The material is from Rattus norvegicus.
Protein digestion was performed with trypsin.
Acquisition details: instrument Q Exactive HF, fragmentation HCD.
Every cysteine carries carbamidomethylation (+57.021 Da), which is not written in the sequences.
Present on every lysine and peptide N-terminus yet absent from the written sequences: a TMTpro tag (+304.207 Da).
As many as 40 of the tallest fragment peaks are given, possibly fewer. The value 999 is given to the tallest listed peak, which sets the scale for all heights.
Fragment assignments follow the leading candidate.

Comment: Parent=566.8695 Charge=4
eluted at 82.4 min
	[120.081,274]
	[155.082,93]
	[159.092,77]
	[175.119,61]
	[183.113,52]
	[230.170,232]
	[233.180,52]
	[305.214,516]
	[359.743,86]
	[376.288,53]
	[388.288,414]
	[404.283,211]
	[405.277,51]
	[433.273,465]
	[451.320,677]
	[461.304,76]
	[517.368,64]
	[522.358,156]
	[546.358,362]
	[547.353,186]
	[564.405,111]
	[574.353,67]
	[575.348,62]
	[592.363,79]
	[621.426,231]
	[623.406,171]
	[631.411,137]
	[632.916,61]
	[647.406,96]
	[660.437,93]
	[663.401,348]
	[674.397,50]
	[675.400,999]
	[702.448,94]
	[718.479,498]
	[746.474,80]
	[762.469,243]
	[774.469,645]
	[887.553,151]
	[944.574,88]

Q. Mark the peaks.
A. 155.082 -> internal-PG; 305.214 -> tag ion; 359.743 -> y4^2+; 405.277 -> a1; 433.273 -> b1; 451.320 -> y1; 546.358 -> b2; 547.353 -> internal-NK; 564.405 -> y2; 621.426 -> y3; 632.916 -> y6^2+; 647.406 -> a3; 660.437 -> internal-LNK; 675.400 -> b3; 718.479 -> y4; 746.474 -> a4; 774.469 -> b4; 887.553 -> b5

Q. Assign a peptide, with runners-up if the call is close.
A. QLEVILNKPGLK
Chance of being right: 99%